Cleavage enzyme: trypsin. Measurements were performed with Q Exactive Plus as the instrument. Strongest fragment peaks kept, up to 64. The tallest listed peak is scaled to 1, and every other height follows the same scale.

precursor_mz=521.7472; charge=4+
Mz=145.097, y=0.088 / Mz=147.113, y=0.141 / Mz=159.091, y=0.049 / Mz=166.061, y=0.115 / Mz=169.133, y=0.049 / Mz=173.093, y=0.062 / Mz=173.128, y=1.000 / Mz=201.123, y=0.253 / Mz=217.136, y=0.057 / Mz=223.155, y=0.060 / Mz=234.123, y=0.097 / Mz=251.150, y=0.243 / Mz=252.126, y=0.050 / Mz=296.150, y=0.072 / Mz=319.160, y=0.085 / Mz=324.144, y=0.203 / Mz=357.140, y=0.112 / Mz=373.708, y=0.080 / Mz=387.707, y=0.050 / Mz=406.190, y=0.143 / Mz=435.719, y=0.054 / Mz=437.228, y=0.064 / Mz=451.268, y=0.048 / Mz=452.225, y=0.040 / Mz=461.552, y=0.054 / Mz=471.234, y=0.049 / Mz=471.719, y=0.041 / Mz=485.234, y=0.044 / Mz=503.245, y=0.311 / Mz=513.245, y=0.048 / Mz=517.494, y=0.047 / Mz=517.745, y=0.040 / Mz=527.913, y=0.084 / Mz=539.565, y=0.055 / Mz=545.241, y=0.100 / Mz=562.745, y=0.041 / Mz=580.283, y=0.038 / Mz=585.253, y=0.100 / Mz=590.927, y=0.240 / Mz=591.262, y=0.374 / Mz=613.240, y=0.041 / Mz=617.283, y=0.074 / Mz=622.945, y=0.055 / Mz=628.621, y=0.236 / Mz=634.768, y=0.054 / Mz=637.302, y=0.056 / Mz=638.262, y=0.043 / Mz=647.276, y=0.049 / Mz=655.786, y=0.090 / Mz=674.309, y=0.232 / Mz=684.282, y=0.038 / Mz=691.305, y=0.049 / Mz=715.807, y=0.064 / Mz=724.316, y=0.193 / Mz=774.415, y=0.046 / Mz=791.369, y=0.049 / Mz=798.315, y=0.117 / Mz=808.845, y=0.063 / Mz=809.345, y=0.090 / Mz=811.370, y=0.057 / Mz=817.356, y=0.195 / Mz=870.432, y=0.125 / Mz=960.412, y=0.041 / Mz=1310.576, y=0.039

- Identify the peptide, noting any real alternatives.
  SLIHWHEGQANHGNPSGDK
Match probability: 0.99

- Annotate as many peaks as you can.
  y1+ 147.113 | y3+ 319.160 | y4+ 406.190 | y5+ 503.245 | y5++ 252.126 | y6+ 617.283 | y7+ 674.309 | y8+ 811.370 | y12++ 591.262 | y13+ 1310.576 | y13++ 655.786 | y14++ 724.316 | y15++ 817.356 | y15+++ 545.241 | y16+++ 590.927 | y17+++ 628.621 | y17++++ 471.719 | b2+ 201.123 | b4+ 451.268 | b6++ 387.707 | b7++ 452.225 | b10++ 580.283 | b11++ 637.302 | b14++ 791.369 | b14+++ 527.913 | y5-H2O+ 485.234 | y13-NH3++ 647.276 | y14-NH3++ 715.807 | y15-NH3++ 808.845 | a2+ 173.128 | prec-NH3++++ 517.494 | internal IH-CO 223.155 | internal IH 251.150 | internal HW-CO 296.150 | internal HW 324.144 | internal PSGD 357.140 | internal IHW 437.228 | immonium W 159.091 | prec-NH3++++ M+1 517.745 | y15-NH3++ M+1 809.345